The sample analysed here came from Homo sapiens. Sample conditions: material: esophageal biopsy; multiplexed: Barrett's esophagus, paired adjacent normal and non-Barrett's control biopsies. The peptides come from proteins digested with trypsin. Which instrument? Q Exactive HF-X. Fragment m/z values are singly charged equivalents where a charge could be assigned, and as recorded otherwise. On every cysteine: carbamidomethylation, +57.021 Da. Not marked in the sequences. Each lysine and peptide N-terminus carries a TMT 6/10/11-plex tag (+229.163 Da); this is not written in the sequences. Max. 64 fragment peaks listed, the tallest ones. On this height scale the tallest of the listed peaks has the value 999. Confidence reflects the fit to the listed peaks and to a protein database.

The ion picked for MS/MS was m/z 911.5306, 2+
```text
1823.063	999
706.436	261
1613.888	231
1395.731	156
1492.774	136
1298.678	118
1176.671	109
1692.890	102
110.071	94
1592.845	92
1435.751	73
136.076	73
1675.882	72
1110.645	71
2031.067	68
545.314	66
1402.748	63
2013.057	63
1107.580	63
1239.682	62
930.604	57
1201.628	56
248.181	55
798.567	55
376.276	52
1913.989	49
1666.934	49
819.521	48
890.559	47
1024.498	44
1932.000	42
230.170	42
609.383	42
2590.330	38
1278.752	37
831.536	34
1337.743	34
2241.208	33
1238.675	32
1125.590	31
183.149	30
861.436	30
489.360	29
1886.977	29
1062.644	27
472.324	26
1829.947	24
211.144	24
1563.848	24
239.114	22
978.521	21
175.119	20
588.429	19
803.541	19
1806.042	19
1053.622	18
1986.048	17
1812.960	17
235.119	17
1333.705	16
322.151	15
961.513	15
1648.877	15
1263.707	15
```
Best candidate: SIDGMQYPIVIK
Match probability: 0.90
Runners-up: none
Molecular formula: C78[13C]8H142N16[15N]2O22S
Calculated monoisotopic mass: 1821.0476 Da
Precursor mass error: -0.5 ppm
Share of listed intensity explained: 10%
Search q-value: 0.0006
Source protein: L-2-hydroxyglutarate dehydrogenase, mitochondrial (L2HGDH, Q9H9P8)
Protein positions: 232-243
Species: Homo sapiens
Measured neutral mass: 1821.047 Da
Order not fixed by the main ion series: S1-D3, G4-Q6, P8-I9
Matched peaks: 136.076 = imm. Y, 230.170 = whole tag, 376.276 = y1, 489.360 = y2, 545.314 = b3, 588.429 = y3, 798.567 = y5, 861.436 = b6, 1024.498 = b7, 1333.705 = b10